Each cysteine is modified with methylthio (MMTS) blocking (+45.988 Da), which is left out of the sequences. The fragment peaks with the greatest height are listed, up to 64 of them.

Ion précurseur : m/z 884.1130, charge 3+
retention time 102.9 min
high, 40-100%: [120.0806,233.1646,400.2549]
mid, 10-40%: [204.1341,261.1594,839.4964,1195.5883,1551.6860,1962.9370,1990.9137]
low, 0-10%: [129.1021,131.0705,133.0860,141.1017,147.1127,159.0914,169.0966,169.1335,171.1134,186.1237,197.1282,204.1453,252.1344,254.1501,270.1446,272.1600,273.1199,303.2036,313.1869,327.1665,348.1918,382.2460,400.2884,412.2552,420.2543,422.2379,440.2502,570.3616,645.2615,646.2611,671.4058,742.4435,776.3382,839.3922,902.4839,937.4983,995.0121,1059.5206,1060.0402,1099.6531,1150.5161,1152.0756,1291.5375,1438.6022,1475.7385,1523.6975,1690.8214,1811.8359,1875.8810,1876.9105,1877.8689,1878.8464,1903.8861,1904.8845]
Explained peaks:
147.1127  y_1
204.1341  y_2
303.2036  y_3
400.2549  y_4
570.3616  y_6
671.4058  y_7
742.4435  y_8
839.4964  y_9
420.2543  y_9^2
1099.6531  y_11
937.4983  y_18^2
995.0121  y_19^2
1152.0756  y_22^2
1195.5883  y_23^2
261.1594  b_2
348.1918  b_3
1551.6860  b_14
776.3382  b_14^2
1811.8359  b_16
129.1021  y_1-H2O
186.1237  y_2-H2O
382.2460  y_4-H2O
233.1646  a_2
141.1017  internal-PA-CO
169.0966  internal-PA
169.1335  internal-PV-CO
171.1134  internal-GI
197.1282  internal-PV
252.1344  internal-PAT-H2O
254.1501  internal-PVG
270.1446  internal-PAT
272.1600  internal-TGI
273.1199  internal-SGQ
327.1665  internal-PATG
440.2502  internal-PATGI
120.0806  imm(F)
ID: FISGQEDAGNNRFDFLPATGIPVGK
Est. probability: 0.99
Close rivals: n/a
Modifications: none
Bond coverage: 13 of 24
Species: Marchantia polymorpha
Precursor neutral mass: 2649.317 Da
Order not shown by the fragments: F1-I2, G4-E6, A8-D14, F15-L16, G20-I21

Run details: The sample material stems from Marchantia polymorpha. Proteolysis: trypsin. Precursors were fragmented using HCD; instrument: Orbitrap Exploris 480.